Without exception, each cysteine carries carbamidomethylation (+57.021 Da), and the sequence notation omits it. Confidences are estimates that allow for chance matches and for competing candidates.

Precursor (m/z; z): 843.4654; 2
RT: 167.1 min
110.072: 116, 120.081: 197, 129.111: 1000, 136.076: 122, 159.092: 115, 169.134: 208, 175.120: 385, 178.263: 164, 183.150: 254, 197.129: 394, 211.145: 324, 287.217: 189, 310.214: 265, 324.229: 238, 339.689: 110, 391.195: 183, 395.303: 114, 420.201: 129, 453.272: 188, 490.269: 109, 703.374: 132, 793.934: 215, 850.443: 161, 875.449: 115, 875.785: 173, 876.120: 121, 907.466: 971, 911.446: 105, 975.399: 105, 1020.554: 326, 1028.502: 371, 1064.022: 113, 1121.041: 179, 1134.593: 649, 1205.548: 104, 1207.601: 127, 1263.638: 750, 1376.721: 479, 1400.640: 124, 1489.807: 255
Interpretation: VPLLENLGFNVVSER (prob. 0.99)
Modified residues: none | Molecular formula: C76H124N20O23 | Calculated monoisotopic mass: 1684.9148 Da | Precursor error: +0.8 ppm | Matched intensity: 64% | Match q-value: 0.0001
Peaks accounted for:
175.12 y1
391.20 y3
490.27 y4
703.37 y6
850.44 y7
907.47 y8
1020.55 y9
1134.59 y10
1263.64 y11
1376.72 y12
1489.81 y13
793.93 y14++
197.13 b2
310.21 b3
169.13 a2
183.15 PL-CO internal
211.15 PL internal
324.23 PLL internal
453.27 PLLE internal
120.08 Imm-F

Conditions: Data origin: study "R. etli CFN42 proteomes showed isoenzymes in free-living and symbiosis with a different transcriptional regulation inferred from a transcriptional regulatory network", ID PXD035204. Source organism: Rhizobium etli CFN 42. Sample details: strain: CFN42; material: free-living cells; setting: free-living culture; time: 6 h growth; medium: minimal medium with ammonium chloride and succinate. The peptides result from digestion with trypsin. Mass spectrometer: LTQ. Fragmentation method: HCD.